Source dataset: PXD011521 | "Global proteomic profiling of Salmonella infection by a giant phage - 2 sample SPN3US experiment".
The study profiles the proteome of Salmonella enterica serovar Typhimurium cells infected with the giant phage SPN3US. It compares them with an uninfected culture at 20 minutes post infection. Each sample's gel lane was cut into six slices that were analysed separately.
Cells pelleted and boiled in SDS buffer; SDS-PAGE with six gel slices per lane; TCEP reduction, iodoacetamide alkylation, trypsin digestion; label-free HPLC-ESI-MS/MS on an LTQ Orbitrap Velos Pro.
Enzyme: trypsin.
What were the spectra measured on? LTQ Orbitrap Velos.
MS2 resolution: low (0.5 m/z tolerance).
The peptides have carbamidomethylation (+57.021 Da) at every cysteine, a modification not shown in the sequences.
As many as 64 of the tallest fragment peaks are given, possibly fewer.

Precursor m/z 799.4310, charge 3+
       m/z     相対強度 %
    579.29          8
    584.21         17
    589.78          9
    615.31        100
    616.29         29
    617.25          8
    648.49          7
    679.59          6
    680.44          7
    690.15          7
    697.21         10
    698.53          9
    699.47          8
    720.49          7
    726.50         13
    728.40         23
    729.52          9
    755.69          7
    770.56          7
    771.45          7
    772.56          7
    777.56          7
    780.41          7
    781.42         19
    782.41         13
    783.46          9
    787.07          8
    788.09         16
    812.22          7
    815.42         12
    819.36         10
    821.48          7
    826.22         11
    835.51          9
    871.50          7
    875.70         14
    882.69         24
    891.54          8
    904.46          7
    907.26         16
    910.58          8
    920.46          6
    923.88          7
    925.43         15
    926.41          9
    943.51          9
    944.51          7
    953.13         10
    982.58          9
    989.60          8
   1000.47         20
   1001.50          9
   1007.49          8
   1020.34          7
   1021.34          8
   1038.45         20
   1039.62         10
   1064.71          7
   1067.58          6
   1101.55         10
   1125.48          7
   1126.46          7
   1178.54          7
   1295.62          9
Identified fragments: 615.31 -> y5, 728.40 -> y6 +I, 815.42 -> y7 +S, 943.51 -> y8 +Q, 1000.47 -> y9 +G, 1101.55 -> y10 +T, 907.26 -> y17^2, 584.21 -> b6, 697.21 -> b7 +L, 812.22 -> b8 +D, 925.43 -> b9 +I, 1038.45 -> b10 +L, 1295.62 -> b13 +SAV, 648.49 -> b13^2, 891.54 -> b18^2, 589.78 -> b12-H2O^2, 616.29 -> y5 M+1, 729.52 -> y6 M+1, 944.51 -> y8 M+1, 1001.50 -> y9 M+1, 1039.62 -> b10 M+1
Proposed peptide: (ac)-AGVSNLLDILSAVTGQSIPELEK
Conf.: favoured, 75%
Alternatives: something unlisted [outside chance, 25%]
Neutral mass: 2395.271 Da